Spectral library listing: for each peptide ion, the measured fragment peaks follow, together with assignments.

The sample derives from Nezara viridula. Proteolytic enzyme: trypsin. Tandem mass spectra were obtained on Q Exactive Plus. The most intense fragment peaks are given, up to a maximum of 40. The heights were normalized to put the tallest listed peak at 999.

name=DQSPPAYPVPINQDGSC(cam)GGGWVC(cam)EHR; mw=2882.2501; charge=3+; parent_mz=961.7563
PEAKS
m/z: 226.082; height: 91; id: b2-H2O
m/z: 227.067; height: 139; id: b2-NH3
m/z: 244.092; height: 442; id: b2
m/z: 266.149; height: 227; id: int. PPA
m/z: 296.088; height: 89
m/z: 312.177; height: 247; id: y2
m/z: 313.114; height: 103; id: b3-H2O
m/z: 331.124; height: 208; id: b3
m/z: 332.161; height: 104; id: int. PAY
m/z: 401.219; height: 102
m/z: 429.214; height: 308; id: int. PPAY
m/z: 516.247; height: 125
m/z: 528.280; height: 109; id: int. PAYPV
m/z: 568.272; height: 175; id: int. PINQD
m/z: 601.251; height: 309; id: y4
m/z: 625.334; height: 513; id: int. PPAYPV
m/z: 681.278; height: 103; id: y12^2
m/z: 681.782; height: 126; id: y12^2 13C
m/z: 700.317; height: 238; id: y5
m/z: 759.329; height: 269; id: b7
m/z: 835.470; height: 123
m/z: 846.053; height: 171
m/z: 851.716; height: 950; id: y23^3
m/z: 859.838; height: 123; id: y15^2
m/z: 956.404; height: 126; id: y17-NH3^2
m/z: 964.910; height: 999; id: y17^2
m/z: 1000.446; height: 108; id: y8
m/z: 1057.463; height: 224; id: y9
m/z: 1062.972; height: 807; id: y19^2
m/z: 1144.503; height: 283; id: y20^2
m/z: 1180.523; height: 88
m/z: 1192.594; height: 123
m/z: 1217.499; height: 112; id: y10
m/z: 1218.493; height: 114; id: y10 13C
m/z: 1228.552; height: 373; id: y22^2
m/z: 1277.086; height: 479; id: y23^2
m/z: 1321.087; height: 151
m/z: 1361.553; height: 329; id: y12
m/z: 1476.583; height: 121; id: y13
m/z: 1928.804; height: 217; id: y17
Conf.: 99%

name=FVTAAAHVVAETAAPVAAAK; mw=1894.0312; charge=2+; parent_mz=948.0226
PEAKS
m/z: 147.112; height: 112; id: y1
m/z: 169.133; height: 123; id: int. PV-CO
m/z: 197.129; height: 136; id: int. PV
m/z: 218.149; height: 227; id: y2
m/z: 219.150; height: 142; id: a2
m/z: 268.165; height: 287; id: int. APV
m/z: 289.186; height: 258; id: y3
m/z: 339.202; height: 214; id: int. AAPV
m/z: 360.223; height: 295; id: y4
m/z: 401.217; height: 99; id: b4-H2O
m/z: 410.240; height: 155; id: int. PVAAA
m/z: 490.265; height: 121; id: b5
m/z: 543.290; height: 127; id: b6-H2O
m/z: 556.345; height: 743; id: y6
m/z: 561.307; height: 167; id: b6
m/z: 625.828; height: 148; id: b13-H2O^2
m/z: 627.385; height: 218; id: y7
m/z: 667.874; height: 324; id: y14^2
m/z: 670.364; height: 277; id: a7
m/z: 698.355; height: 643; id: b7
m/z: 769.428; height: 126
m/z: 779.409; height: 138; id: b8-H2O
m/z: 797.428; height: 695; id: b8
m/z: 799.460; height: 257; id: y9
m/z: 824.954; height: 154; id: y18^2
m/z: 825.452; height: 243; id: y18^2 13C
m/z: 896.501; height: 394; id: b9
m/z: 928.509; height: 243; id: y10
m/z: 939.021; height: 155; id: precursor-H2O^2
m/z: 967.539; height: 190; id: b10
m/z: 999.545; height: 491; id: y11
m/z: 1096.580; height: 197; id: b11
m/z: 1098.613; height: 999; id: y12
m/z: 1197.681; height: 523; id: y13
m/z: 1250.656; height: 140; id: b13-H2O
m/z: 1268.658; height: 148; id: b13
m/z: 1334.745; height: 391; id: y14
m/z: 1339.701; height: 678; id: b14
m/z: 1405.762; height: 151; id: y15
m/z: 1406.783; height: 125
Conf.: 99%

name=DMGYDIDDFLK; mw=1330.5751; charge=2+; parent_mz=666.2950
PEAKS
m/z: 104.053; height: 67; id: M immonium
m/z: 110.072; height: 22
m/z: 120.081; height: 44; id: F immonium
m/z: 129.102; height: 41; id: y1-H2O
m/z: 130.086; height: 47; id: y1-NH3
m/z: 136.076; height: 217; id: Y immonium
m/z: 147.113; height: 91; id: y1
m/z: 153.066; height: 43
m/z: 159.058; height: 19
m/z: 171.076; height: 743
m/z: 193.097; height: 151; id: int. GY-CO
m/z: 199.180; height: 50
m/z: 201.122; height: 26; id: int. DI-CO
m/z: 219.079; height: 999; id: a2
m/z: 221.093; height: 40; id: int. GY
m/z: 229.063; height: 20; id: b2-H2O
m/z: 229.118; height: 25; id: int. DI
m/z: 247.074; height: 380; id: b2
m/z: 248.161; height: 22
m/z: 260.196; height: 71; id: y2
m/z: 304.095; height: 343; id: b3
m/z: 336.118; height: 82; id: int. GYD
m/z: 344.144; height: 31; id: int. DID
m/z: 378.128; height: 54; id: int. DDF
m/z: 407.265; height: 127; id: y3
m/z: 439.164; height: 39; id: a4
m/z: 459.171; height: 50; id: int. DIDD
m/z: 467.160; height: 23; id: b4
m/z: 491.214; height: 42; id: int. IDDF
m/z: 522.291; height: 131; id: y4
m/z: 578.247; height: 25
m/z: 606.241; height: 56
m/z: 637.318; height: 167; id: y5
m/z: 719.318; height: 20
m/z: 750.401; height: 182; id: y6
m/z: 826.324; height: 43
m/z: 865.428; height: 477; id: y7
m/z: 939.409; height: 25
m/z: 1028.491; height: 142; id: y8
m/z: 1085.512; height: 640; id: y9
Conf.: 99%